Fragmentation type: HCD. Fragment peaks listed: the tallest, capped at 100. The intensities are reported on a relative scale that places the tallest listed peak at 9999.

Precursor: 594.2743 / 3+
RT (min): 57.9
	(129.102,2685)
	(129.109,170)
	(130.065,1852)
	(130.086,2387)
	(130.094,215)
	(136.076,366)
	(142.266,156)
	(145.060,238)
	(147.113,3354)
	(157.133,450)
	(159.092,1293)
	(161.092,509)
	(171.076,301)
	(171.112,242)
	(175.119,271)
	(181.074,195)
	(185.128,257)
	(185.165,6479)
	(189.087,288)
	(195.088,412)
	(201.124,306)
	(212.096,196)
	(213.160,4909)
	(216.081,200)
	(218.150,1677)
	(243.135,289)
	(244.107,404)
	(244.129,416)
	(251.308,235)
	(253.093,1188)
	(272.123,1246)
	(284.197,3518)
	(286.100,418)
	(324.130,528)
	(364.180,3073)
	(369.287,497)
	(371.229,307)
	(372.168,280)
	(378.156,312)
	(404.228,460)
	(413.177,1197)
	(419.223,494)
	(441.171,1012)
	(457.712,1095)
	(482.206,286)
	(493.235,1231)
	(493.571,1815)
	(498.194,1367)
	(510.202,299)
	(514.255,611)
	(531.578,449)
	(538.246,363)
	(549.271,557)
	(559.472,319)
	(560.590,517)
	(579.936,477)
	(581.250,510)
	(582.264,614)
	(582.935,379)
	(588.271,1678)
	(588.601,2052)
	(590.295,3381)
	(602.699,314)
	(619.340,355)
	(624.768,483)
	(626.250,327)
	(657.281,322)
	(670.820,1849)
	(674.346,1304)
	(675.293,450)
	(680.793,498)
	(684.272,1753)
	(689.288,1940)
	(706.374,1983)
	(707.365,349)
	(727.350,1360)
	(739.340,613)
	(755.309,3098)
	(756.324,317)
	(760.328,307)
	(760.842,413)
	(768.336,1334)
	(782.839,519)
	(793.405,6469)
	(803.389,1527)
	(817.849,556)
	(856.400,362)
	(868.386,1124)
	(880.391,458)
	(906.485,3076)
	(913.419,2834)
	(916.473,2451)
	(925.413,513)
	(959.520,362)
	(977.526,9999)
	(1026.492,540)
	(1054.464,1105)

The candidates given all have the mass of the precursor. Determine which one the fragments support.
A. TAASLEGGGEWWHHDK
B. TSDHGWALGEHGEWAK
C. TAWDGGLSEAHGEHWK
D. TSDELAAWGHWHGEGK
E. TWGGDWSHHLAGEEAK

Best fit: B
Matches among the b and y ions: 4 for A, 24 for B, 2 for C, 4 for D and 4 for E.

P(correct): 99%
Labelled peaks: 129.102 y1-18; 130.086 y1-17; 147.113 y1; 159.092 imm. W; 161.092 a2; 171.076 b2-18; 189.087 b2; 201.124 y2-17; 218.150 y2; 286.100 b3-18; 324.130 GEH internal; 364.180 y6(2+); 378.156 b7(2+); 404.228 y3; 413.177 a4; 441.171 b4; 493.235 y13(3+); 493.571 y13(3+) 13C; 498.194 b5; 531.578 y14(3+); 549.271 y10(2+); 560.590 y15(3+); 588.271 parent-18(3+); 588.601 parent-17(3+); 590.295 y5; 624.768 b12(2+); 670.820 y12(2+); 684.272 b6; 689.288 b13(2+); 727.350 y6; 739.340 y13(2+); 755.309 b7; 817.849 b15(2+); 856.400 y7; 868.386 b8; 913.419 y8; 925.413 b9; 1026.492 y9; 1054.464 b10